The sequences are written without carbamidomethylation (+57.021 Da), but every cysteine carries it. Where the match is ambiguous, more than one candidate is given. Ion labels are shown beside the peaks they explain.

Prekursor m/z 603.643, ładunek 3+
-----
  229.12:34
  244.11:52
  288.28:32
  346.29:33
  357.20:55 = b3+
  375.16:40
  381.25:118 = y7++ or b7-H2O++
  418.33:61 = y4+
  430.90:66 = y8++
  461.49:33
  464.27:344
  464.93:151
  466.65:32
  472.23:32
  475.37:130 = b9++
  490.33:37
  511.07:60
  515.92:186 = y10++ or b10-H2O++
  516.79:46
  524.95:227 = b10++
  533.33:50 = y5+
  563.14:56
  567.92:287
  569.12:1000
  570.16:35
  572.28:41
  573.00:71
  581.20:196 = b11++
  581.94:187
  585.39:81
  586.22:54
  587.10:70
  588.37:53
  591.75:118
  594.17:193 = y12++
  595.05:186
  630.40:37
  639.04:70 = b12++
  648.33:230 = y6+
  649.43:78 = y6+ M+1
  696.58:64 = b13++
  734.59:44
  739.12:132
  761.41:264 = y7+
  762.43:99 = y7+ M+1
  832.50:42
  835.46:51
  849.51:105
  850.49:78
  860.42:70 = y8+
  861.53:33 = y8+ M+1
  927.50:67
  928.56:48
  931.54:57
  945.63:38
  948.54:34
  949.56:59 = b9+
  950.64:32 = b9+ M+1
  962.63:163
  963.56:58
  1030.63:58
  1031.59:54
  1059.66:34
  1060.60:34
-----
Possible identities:
#1 ELNEHGVGLVLDDGVSR [confident, 99%]
Modifications: none | Formula: C76H125N23O28 | Bond coverage: 7 of 16 | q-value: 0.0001 | Source protein: CoA-disulfide reductase (B2M23_09010, A0AAC9QU30) | Taxon: Eubacterium limosum | Precursor neutral mass: 1807.907 Da | Order taken from the database: E1-N3, E4-H5, G6-L9, G14-R17

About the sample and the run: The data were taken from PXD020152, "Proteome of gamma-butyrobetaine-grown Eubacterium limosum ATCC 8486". The sample is from Eubacterium limosum. Sample conditions: strain: ATCC 8486; genome: CP019962.1; material: cells; treatment: gamma-butyrobetaine as growth substrate; dose: 50 mM; medium: defined anaerobic low salt medium. The digestion used trypsin. Acquisition instrument: Orbitrap Fusion. MS2 resolution: low (0.5 m/z tolerance).